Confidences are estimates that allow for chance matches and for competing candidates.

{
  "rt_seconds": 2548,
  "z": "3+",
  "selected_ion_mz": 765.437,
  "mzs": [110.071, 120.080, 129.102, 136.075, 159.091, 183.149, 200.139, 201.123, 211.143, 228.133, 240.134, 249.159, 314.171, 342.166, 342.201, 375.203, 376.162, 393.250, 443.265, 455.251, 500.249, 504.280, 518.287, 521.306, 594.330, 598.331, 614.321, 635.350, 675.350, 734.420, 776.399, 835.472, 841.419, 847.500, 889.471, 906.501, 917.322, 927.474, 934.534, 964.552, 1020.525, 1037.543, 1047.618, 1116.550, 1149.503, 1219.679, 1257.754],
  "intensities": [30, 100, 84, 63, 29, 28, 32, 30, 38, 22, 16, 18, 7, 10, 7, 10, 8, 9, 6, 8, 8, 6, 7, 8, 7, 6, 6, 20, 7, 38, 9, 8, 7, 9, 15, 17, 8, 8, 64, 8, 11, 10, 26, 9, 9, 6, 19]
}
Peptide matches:
* YLLNFIAAMPLISLVNNFLK	near certain, 99%
Modifications: none; Elemental formula: C111H176N24O26S; Calculated mass: 2293.2908 Da; Cleavages seen: 10 of 19; Protein match: ATP-binding cassette sub-family D member 3 (ABCD3, P28288); Location: 125-144; Stretches of unproven order: Y1-N4, F5-A7, P10-L11, N17-K20
What each peak is: imm F at 120.080 | y1-H2O at 129.102 | imm Y at 136.075 | internal-PL-CO at 183.149 | internal-LN-CO at 200.139 | internal-IS at 201.123 | internal-PL at 211.143 | internal-LN at 228.133 | a2 at 249.159 | internal-LNF at 375.203 | internal-NNF at 376.162 | b4 at 504.280 | y4 at 521.306 | y5 at 635.350 | y6 at 734.420 | b7 at 835.472 | y7 at 847.500 | b8-NH3 at 889.471 | b8 at 906.501 | y8 at 934.534 | b9-NH3 at 1020.525 | b9 at 1037.543 | y9 at 1047.618 | y11 at 1257.754

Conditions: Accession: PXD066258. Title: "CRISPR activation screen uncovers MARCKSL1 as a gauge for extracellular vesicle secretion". The sample analysed here came from Homo sapiens. The digesting enzyme was trypsin. Acquired with HCD fragmentation.